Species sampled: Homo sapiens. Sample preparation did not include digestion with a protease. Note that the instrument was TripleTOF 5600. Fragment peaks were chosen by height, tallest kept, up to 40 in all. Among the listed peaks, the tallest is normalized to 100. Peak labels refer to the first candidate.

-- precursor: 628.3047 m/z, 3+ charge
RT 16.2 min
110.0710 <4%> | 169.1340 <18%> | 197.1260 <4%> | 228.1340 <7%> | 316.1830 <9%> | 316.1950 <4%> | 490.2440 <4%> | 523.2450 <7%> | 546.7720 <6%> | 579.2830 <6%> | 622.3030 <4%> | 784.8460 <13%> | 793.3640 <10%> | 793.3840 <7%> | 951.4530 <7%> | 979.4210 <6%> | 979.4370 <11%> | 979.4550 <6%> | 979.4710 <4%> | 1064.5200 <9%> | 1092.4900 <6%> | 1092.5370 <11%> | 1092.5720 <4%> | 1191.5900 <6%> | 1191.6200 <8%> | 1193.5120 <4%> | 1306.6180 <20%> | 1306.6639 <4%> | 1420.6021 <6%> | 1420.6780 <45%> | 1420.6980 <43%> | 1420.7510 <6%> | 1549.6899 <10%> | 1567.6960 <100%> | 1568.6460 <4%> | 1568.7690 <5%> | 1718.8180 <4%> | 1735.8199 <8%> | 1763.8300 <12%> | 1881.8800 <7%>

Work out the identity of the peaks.
110.0710 -> imm H | 228.1340 -> b(2) | 316.1830 -> y(3) | 546.7720 -> b(8)++ | 622.3030 -> parent-H2O+++ | 793.3840 -> b(6) | 951.4530 -> a(7) | 979.4550 -> b(7) | 1092.5370 -> b(8) | 1191.6200 -> b(9) | 1306.6180 -> b(10) | 1420.6780 -> b(11) | 1549.6899 -> b(12)-H2O | 1567.6960 -> b(12) | 1763.8300 -> b(14)

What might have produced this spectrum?
LNYQHHWIVDNM(+15.99)PVT
Confidence: 0.99

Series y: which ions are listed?
y3.